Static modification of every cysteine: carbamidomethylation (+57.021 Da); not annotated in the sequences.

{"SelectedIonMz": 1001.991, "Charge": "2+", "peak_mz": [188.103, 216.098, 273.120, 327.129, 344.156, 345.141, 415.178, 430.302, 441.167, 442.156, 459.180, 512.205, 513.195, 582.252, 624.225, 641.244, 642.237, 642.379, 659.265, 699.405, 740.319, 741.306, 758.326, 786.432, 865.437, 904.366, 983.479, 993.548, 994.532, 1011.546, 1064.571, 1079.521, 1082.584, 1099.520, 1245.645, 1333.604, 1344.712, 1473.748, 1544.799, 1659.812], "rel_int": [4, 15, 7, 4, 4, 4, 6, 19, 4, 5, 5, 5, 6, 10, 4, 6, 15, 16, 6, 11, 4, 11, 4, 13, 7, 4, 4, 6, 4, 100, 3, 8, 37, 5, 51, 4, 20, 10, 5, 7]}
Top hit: NTGADAEVYAPQSGPN[Deamidated]GLIK (almost certain)
Molecular formula: C86H135N23O32 | Protein: Uricase (BJF96_g1871, A0A2J8EDF5) | Neutral mass: 2001.967 Da | Order taken from the database: N1-T2, P11-Q12, P15-N16, G17-K20
Peak annotations:
a2	188.103
b2	216.098
b3	273.120
b4-NH3	327.129
b4	344.156
internal-TGAD	345.141
internal-DAEV	415.178
y4	430.302
b5-H2O	441.167
b5-NH3	442.156
b5	459.180
b6-H2O	512.205
b6-NH3	513.195
internal-PQSGPN[Deamidated]	582.252
b7-H2O	641.244
b7-NH3	642.237
y6	642.379
b7	659.265
y7	699.405
b8-H2O	740.319
b8-NH3	741.306
b8	758.326
y8	786.432
b9-NH3	904.366
y10-H2O	993.548
y10-NH3	994.532
y10	1011.546
y11-H2O	1064.571
y11	1082.584
y12	1245.645
y13	1344.712
y14	1473.748
y15	1544.799
y16	1659.812

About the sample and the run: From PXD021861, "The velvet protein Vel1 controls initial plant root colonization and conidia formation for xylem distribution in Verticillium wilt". This one is from Verticillium dahliae JR2. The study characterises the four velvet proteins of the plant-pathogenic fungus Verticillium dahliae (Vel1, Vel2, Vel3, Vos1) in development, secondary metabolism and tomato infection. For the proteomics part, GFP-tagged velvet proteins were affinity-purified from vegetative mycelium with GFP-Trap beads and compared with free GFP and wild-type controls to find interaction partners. Sample details: strain: JR2; material: mycelium; medium: potato dextrose medium; time: 72 h growth; extract: GFP-Trap affinity pull-down. Peptides were produced with trypsin as the protease. Analysis was carried out on Q Exactive HF. Fragments with a clear isotope pattern were recalculated as singly charged ions.